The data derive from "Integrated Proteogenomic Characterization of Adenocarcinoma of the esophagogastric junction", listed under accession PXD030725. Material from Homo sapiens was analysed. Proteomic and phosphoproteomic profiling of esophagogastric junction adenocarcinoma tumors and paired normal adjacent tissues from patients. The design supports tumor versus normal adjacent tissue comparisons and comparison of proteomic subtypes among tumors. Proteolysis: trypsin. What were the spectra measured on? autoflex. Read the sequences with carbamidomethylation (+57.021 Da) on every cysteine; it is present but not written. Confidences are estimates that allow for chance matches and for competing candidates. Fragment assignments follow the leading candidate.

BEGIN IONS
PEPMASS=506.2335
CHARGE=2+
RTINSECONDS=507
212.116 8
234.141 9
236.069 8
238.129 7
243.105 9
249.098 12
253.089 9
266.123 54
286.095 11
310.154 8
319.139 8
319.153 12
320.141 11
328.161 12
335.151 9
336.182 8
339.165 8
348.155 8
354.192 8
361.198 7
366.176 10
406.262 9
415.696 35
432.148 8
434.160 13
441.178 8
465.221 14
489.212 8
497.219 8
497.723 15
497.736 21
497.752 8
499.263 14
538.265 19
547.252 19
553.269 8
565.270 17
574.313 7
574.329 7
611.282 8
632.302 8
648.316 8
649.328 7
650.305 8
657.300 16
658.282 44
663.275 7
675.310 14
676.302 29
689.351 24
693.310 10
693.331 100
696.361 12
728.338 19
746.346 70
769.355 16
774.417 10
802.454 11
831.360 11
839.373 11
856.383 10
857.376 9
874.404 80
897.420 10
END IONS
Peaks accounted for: 238.13: a(2) | 249.10: b(2)-NH3 | 266.12: b(2) | 319.14: y(2) | 319.15: b(3)-H2O | 320.14: b(3)-NH3 | 328.16: internal QAQ | 366.18: internal IDH | 415.70: b(7)++ | 434.16: y(3) | 465.22: b(4) | 497.72: parent-NH3++ | 547.25: y(4) | 657.30: y(5)-H2O | 658.28: y(5)-NH3 | 675.31: y(5) | 676.30: b(6)-NH3 | 693.33: b(6) | 728.34: y(6)-H2O | 746.35: y(6) | 856.38: y(7)-H2O | 857.38: y(7)-NH3 | 874.40: y(7)
Interpretation: HQAQIDHY
Match confidence: 0.99
Not ruled out: nothing close
Mods: none | Chemical formula: C44H62N14O14 | Error: -4.5 ppm | Share of listed intensity explained: 60% | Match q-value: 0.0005 | Neutral mass: 1010.452 Da | Termini: one end was not made by the enzyme | Residues whose order the peaks leave open: none